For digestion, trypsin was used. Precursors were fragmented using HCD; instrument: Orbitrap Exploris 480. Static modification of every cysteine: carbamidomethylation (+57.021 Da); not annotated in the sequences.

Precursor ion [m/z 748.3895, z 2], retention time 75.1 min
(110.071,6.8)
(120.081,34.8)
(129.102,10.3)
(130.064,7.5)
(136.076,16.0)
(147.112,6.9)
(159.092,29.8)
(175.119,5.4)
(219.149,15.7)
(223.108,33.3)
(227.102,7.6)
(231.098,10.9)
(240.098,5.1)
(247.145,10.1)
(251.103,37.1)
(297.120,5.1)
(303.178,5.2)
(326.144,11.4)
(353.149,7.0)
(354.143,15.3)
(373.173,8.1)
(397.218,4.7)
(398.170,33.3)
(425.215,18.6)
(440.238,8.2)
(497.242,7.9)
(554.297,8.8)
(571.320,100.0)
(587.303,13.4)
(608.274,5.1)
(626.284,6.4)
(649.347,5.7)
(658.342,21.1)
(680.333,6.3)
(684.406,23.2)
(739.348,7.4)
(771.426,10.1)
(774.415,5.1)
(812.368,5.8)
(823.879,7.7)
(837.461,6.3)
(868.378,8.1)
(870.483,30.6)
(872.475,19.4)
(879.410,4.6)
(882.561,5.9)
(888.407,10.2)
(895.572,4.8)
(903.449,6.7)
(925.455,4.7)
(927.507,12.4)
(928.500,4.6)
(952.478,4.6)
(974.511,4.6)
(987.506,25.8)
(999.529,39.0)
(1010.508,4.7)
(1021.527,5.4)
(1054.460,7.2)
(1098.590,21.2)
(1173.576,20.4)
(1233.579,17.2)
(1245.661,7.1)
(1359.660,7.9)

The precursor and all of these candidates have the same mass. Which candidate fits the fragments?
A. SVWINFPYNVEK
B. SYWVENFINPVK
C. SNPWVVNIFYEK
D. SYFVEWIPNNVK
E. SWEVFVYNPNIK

D.

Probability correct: 0.90
Marked peaks:
- y1, 147.112
- y5, 571.320
- y6, 684.406
- y7, 870.483
- y8, 999.529
- y9, 1098.590
- y10, 1245.661
- b2, 251.103
- b3, 398.170
- b4, 497.242
- b5, 626.284
- b6, 812.368
- b7, 925.455
- y1-H2O, 129.102
- y5-NH3, 554.297
- b5-H2O, 608.274
- a2, 223.108
- int FV-CO, 219.149
- int FV, 247.145
- int PNN, 326.144
- int PNNV, 425.215
- immonium F, 120.081
- immonium Y, 136.076
- immonium W, 159.092